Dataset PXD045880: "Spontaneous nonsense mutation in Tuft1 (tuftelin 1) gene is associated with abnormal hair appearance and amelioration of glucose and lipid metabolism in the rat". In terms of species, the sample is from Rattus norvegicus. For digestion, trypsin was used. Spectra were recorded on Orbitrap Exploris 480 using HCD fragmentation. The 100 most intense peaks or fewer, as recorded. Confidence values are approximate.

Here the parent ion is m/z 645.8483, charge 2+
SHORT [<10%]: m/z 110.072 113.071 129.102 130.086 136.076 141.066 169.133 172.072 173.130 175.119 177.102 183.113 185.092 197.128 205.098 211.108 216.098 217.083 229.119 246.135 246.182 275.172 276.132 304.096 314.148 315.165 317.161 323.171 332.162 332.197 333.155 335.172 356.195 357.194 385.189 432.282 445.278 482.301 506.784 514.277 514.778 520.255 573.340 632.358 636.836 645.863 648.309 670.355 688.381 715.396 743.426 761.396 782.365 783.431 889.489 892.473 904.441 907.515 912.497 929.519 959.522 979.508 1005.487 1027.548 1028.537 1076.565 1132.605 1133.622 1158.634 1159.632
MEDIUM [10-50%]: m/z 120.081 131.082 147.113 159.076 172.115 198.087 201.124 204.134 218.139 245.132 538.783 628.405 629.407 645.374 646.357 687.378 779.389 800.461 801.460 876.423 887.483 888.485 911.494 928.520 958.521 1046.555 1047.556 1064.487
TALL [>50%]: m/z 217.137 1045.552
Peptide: GTGFQLNQLQGK
Assignment confidence: 99%
Lower-ranked matches: none in contention
Explained intensity: 26%; Cleavages seen: 10 of 11; Measured neutral mass: 1289.682 Da
Explained peaks: y1 +K at 147.113, y2 +G at 204.134, y3 +Q at 332.197, y4 +L at 445.278, y5 +Q at 573.340, y6 +N at 687.378, y7 +L at 800.461, y8 +Q at 928.520, y10 +GF at 1132.605, b2 +GT at 159.076, b3 +G at 216.098, y1-H2O at 129.102, y1-NH3 at 130.086, y3-NH3 at 315.165, y6-NH3 at 670.355, y7-NH3 at 783.431, y8-NH3 at 911.494, b2-H2O at 141.066, b3-H2O at 198.087, a2 at 131.082, prec-H2O++ at 636.836, GFQ internal at 333.155, QLN internal at 356.195, imm. F at 120.081, y6 13C at 688.381, y7 13C at 801.460, y8-NH3 13C at 912.497, y8 13C at 929.519